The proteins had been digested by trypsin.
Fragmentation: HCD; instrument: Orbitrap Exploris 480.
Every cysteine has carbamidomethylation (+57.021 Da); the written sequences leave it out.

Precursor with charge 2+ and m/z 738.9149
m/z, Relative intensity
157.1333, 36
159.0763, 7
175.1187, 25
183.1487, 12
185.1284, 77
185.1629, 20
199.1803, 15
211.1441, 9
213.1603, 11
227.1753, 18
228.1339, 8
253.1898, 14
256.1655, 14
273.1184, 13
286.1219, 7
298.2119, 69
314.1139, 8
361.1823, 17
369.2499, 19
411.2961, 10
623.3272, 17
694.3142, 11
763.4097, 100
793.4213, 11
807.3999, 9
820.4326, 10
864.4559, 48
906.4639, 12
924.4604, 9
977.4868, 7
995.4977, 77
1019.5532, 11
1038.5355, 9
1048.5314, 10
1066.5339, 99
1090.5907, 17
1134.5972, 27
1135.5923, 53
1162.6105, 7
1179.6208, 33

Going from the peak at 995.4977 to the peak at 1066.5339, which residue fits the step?
The gap comes to 71.0362. The residue that fits is alanine (A), residue mass 71.0371.

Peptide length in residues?
Its length is 14 residues.

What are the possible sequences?
ALLLAMTPASYIGR (confidence 99%)

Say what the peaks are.
763.4097 y7
1066.5339 y10
185.1284 b2
995.4977 y9
298.2119 b3
864.4559 y8
157.1333 a2
1179.6208 y11
175.1187 y1
227.1753 int(LL)
199.1803 int(LL-CO)
1048.5314 y10-H2O
411.2961 b4
159.0763 int(AS)
977.4868 y9-H2O